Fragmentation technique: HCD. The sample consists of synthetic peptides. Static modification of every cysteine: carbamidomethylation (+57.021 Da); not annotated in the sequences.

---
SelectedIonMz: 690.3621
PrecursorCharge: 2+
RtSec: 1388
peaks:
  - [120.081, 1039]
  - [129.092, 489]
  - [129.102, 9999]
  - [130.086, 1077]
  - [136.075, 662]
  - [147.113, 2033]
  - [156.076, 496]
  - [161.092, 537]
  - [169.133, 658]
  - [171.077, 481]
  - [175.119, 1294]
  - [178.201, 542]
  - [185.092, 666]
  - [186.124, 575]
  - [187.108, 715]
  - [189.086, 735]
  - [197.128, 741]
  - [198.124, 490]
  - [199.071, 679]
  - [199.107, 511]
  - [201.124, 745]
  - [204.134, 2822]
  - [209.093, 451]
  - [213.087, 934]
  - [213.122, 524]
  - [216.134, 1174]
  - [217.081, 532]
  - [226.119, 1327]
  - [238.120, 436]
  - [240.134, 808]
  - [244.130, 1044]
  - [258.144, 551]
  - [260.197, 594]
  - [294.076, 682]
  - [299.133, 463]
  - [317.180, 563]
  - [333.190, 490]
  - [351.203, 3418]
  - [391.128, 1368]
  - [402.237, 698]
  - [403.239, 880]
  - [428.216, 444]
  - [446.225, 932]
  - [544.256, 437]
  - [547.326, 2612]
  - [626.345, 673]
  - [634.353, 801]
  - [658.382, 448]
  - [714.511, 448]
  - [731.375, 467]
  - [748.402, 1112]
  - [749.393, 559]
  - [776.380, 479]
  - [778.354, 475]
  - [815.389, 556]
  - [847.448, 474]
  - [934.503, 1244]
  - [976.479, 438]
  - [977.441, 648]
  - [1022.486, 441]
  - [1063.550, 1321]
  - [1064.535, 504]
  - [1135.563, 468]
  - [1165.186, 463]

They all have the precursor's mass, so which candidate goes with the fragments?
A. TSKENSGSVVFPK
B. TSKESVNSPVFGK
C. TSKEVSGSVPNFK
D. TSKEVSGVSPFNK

B

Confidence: 99%
Explained peaks:
120.081 imm(F)
129.102 y1-H2O
130.086 y1-NH3
147.113 y1
161.092 a2
171.077 b2-H2O
186.124 y2-H2O
187.108 y2-NH3
189.086 b2
204.134 y2
299.133 NSP internal
317.180 b3
333.190 y3-H2O
351.203 y3
428.216 b4-H2O
446.225 b4
547.326 y5
634.353 y6
731.375 y7-NH3
748.402 y7
815.389 b8-H2O
934.503 y9
1063.550 y10